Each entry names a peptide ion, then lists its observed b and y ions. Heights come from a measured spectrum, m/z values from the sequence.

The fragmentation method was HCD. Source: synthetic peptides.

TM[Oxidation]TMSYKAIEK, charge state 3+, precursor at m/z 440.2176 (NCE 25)
mass 535.781 | abundance 100 | label y(9)++
mass 609.299 | abundance 39 | label y(10)++
mass 460.277 | abundance 21 | label y(4)
mass 838.467 | abundance 20 | label y(7)
mass 249.090 | abundance 19 | label b(2)
mass 485.257 | abundance 17 | label y(8)++
mass 147.113 | abundance 16 | label y(1)
mass 419.737 | abundance 12 | label y(7)++
mass 588.372 | abundance 8 | label y(5)
mass 276.155 | abundance 6 | label y(2)
mass 294.689 | abundance 4 | label y(5)++
mass 350.138 | abundance 4 | label b(3)
mass 389.239 | abundance 4 | label y(3)
mass 751.435 | abundance 4 | label y(6)
mass 586.770 | abundance 3 | label b(10)++
mass 969.507 | abundance 3 | label y(8)
mass 376.221 | abundance 2 | label y(6)++
mass 465.707 | abundance 2 | label b(8)++
mass 481.179 | abundance 2 | label b(4)
mass 930.406 | abundance 2 | label b(8)
mass 522.249 | abundance 1 | label b(9)++
mass 568.211 | abundance 1 | label b(5)
mass 1043.490 | abundance 1 | label b(9)

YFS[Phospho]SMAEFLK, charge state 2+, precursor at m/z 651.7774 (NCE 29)
mass 992.416 | abundance 100 | label y(8)
mass 311.139 | abundance 60 | label b(2)
mass 607.345 | abundance 51 | label y(5)
mass 825.417 | abundance 50 | label y(7)
mass 147.113 | abundance 41 | label y(1)
mass 407.265 | abundance 32 | label y(3)
mass 738.385 | abundance 27 | label y(6)
mass 536.308 | abundance 22 | label y(4)
mass 260.197 | abundance 21 | label y(2)
mass 570.246 | abundance 16 | label y(9)++
mass 478.137 | abundance 12 | label b(3)

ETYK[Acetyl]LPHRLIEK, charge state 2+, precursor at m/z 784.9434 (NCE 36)
mass 892.536 | abundance 100 | label y(7)
mass 1005.620 | abundance 30 | label y(8)
mass 1175.726 | abundance 11 | label y(9)
mass 658.425 | abundance 9 | label y(5)
mass 795.484 | abundance 5 | label y(6)
mass 147.113 | abundance 4 | label y(1)
mass 231.098 | abundance 4 | label b(2)
mass 276.155 | abundance 4 | label y(2)
mass 564.266 | abundance 4 | label b(4)
mass 446.772 | abundance 3 | label y(7)++
mass 502.324 | abundance 3 | label y(4)
mass 534.285 | abundance 3 | label b(8)++
mass 1338.789 | abundance 3 | label y(10)

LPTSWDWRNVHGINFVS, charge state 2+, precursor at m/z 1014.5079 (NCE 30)
mass 838.918 | abundance 100 | label b(14)++
mass 912.452 | abundance 80 | label b(15)++
mass 725.355 | abundance 66 | label b(12)++
mass 961.987 | abundance 41 | label b(16)++
mass 781.897 | abundance 37 | label b(13)++
mass 773.394 | abundance 33 | label y(7)
mass 1392.681 | abundance 32 | label b(11)
mass 1255.622 | abundance 30 | label b(10)
mass 700.330 | abundance 24 | label b(6)
mass 696.844 | abundance 23 | label b(11)++
mass 1328.686 | abundance 20 | label y(11)
mass 957.966 | abundance 17 | label y(16)++
mass 1449.702 | abundance 11 | label b(12)
mass 211.144 | abundance 9 | label b(2)
mass 1156.553 | abundance 9 | label b(9)
mass 312.192 | abundance 7 | label b(3)
mass 858.916 | abundance 7 | label y(14)++
mass 1042.510 | abundance 7 | label b(8)
mass 1443.713 | abundance 7 | label y(12)
mass 399.224 | abundance 6 | label b(4)
mass 1562.786 | abundance 6 | label b(13)

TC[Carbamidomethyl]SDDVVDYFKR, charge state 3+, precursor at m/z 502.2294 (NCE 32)
mass 728.373 | abundance 100 | label y(5)
mass 827.441 | abundance 71 | label y(6)
mass 613.346 | abundance 52 | label y(4)
mass 622.301 | abundance 39 | label y(10)++
mass 450.282 | abundance 25 | label y(3)
mass 262.086 | abundance 24 | label b(2)
mass 175.119 | abundance 21 | label y(1)
mass 579.172 | abundance 17 | label b(5)
mass 414.224 | abundance 16 | label y(6)++
mass 521.272 | abundance 16 | label y(8)++
mass 307.176 | abundance 14 | label y(4)++
mass 463.758 | abundance 12 | label y(7)++
mass 578.785 | abundance 12 | label y(9)++
mass 926.509 | abundance 11 | label y(7)
mass 364.690 | abundance 10 | label y(5)++
mass 702.317 | abundance 10 | label y(11)++
mass 1041.536 | abundance 10 | label y(8)
mass 303.214 | abundance 9 | label y(2)
mass 678.240 | abundance 8 | label b(6)
mass 1156.563 | abundance 5 | label y(9)
mass 464.145 | abundance 3 | label b(4)
mass 349.118 | abundance 2 | label b(3)
mass 225.645 | abundance 1 | label y(3)++
mass 1243.595 | abundance 1 | label y(10)

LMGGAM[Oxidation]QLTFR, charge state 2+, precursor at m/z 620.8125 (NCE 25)
mass 996.493 | abundance 100 | label y(9)
mass 498.750 | abundance 48 | label y(9)++
mass 564.270 | abundance 44 | label y(10)++
mass 245.132 | abundance 24 | label b(2)
mass 423.235 | abundance 17 | label y(3)
mass 811.413 | abundance 13 | label y(6)
mass 664.378 | abundance 11 | label y(5)
mass 939.472 | abundance 10 | label y(8)
mass 322.187 | abundance 9 | label y(2)
mass 536.319 | abundance 9 | label y(4)
mass 1127.534 | abundance 7 | label y(10)
mass 175.119 | abundance 6 | label y(1)
mass 302.153 | abundance 6 | label b(3)
mass 882.450 | abundance 6 | label y(7)
mass 406.210 | abundance 5 | label y(6)++
mass 818.390 | abundance 4 | label b(8)
mass 441.729 | abundance 3 | label y(7)++
mass 470.239 | abundance 3 | label y(8)++
mass 705.306 | abundance 3 | label b(7)
mass 430.212 | abundance 2 | label b(5)
mass 577.247 | abundance 2 | label b(6)
mass 359.175 | abundance 1 | label b(4)
mass 919.438 | abundance 1 | label b(9)

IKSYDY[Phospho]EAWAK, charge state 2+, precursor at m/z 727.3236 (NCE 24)
mass 1212.461 | abundance 100 | label y(9)
mass 670.782 | abundance 43 | label y(10)++
mass 242.186 | abundance 38 | label b(2)
mass 847.339 | abundance 23 | label y(6)
mass 850.338 | abundance 23 | label b(6)
mass 1125.429 | abundance 20 | label y(8)
mass 607.309 | abundance 16 | label b(5)
mass 218.150 | abundance 14 | label y(2)
mass 147.113 | abundance 11 | label y(1)
mass 962.366 | abundance 11 | label y(7)
mass 1236.497 | abundance 10 | label b(9)
mass 329.218 | abundance 9 | label b(3)
mass 1307.534 | abundance 9 | label b(10)
mass 475.266 | abundance 6 | label y(4)
mass 1050.418 | abundance 6 | label b(8)
mass 404.229 | abundance 5 | label y(3)
mass 492.282 | abundance 2 | label b(4)
mass 979.381 | abundance 2 | label b(7)

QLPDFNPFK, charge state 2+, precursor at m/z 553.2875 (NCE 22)
mass 432.716 | abundance 100 | label y(7)++
mass 864.425 | abundance 88 | label y(7)
mass 242.150 | abundance 32 | label b(2)
mass 391.234 | abundance 5 | label y(3)
mass 505.277 | abundance 5 | label y(4)
mass 652.345 | abundance 5 | label y(5)
mass 767.372 | abundance 4 | label y(6)
mass 147.113 | abundance 2 | label y(1)
mass 489.258 | abundance 2 | label y(8)++